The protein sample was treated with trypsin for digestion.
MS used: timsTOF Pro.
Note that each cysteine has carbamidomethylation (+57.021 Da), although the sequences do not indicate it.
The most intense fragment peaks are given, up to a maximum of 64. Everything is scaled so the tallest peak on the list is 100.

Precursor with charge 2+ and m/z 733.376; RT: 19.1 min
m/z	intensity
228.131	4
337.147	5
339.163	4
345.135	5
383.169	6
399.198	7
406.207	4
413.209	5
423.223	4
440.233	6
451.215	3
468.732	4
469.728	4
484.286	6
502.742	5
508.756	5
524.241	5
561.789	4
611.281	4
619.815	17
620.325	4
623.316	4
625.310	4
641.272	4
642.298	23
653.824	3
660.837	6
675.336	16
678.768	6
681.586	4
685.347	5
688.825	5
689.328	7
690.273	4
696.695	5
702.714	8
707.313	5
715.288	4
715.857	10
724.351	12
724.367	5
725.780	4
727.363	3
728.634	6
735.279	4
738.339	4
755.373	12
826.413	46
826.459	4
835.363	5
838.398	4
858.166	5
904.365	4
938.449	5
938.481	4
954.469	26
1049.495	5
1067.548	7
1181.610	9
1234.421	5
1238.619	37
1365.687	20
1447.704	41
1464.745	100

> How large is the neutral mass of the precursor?
1464.737 Da, which is the difference m/z − 1.00728 multiplied by 2.

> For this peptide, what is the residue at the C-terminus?
Arginine (R).

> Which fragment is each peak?
228.131 [b2] | 399.198 [b4] | 413.209 [int(QGNI)] | 440.233 [y3] | 468.732 [y8-H2O++] | 619.815 [y11++] | 623.316 [b6-NH3] | 642.298 [y5] | 675.336 [y12-NH3++] | 724.367 [precursor-H2O++] | 738.339 [y6-NH3] | 755.373 [y6] | 826.413 [y7] | 954.469 [y8] | 1067.548 [y9] | 1181.610 [y10] | 1238.619 [y11]

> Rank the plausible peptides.
1. VQGNIQALSDHQR (0.99)

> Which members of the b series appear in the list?
b2 and b4.